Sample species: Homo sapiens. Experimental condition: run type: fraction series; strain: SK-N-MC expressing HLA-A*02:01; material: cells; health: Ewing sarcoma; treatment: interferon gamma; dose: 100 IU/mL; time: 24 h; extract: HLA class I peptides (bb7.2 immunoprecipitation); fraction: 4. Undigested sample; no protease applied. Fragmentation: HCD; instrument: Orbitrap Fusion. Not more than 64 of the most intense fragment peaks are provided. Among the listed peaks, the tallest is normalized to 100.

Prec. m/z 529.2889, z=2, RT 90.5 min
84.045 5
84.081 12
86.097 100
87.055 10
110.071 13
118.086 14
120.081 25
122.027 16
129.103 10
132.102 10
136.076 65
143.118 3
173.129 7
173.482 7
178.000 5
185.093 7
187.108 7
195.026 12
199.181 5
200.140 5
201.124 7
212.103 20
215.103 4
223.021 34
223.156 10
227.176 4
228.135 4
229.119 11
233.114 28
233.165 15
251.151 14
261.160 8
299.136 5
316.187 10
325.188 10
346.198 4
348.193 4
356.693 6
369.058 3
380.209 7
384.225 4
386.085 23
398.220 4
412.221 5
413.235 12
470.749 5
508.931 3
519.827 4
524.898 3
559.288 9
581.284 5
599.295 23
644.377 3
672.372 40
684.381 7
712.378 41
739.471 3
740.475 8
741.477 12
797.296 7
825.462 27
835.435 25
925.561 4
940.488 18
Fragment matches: y1 +V = 118.09, y2 +D = 233.11, y3 +L = 346.20, b2 +HL = 251.15, b3 +F = 398.22, b5 +SN = 599.30, b6 +I = 712.38, b6^2 = 356.69, b7 +L = 825.46, b7^2 = 413.24, b8 +D = 940.49, b8^2 = 470.75, y2-H2O = 215.10, b3-H2O = 380.21, b5-H2O = 581.28, a2 = 223.16, a6 = 684.38, internal IL-CO = 199.18, internal NI-CO = 200.14, internal LD-CO = 201.12, internal IL = 227.18, internal NI = 228.14, internal LD = 229.12, internal LF-CO = 233.17, internal LF = 261.16, internal LFS = 348.19, immonium L/I = 86.10, immonium N = 87.06, immonium H = 110.07, immonium F = 120.08
Proposed peptides:
1. HLFSNILDV (99%)
Calculated monoisotopic mass: 1056.5604 Da; Share of listed intensity explained: 52%; Cleavages seen: 6 of 8; Protein: Rho guanine nucleotide exchange factor 16 (ARHGEF16, Q5VV41); Organism: Homo sapiens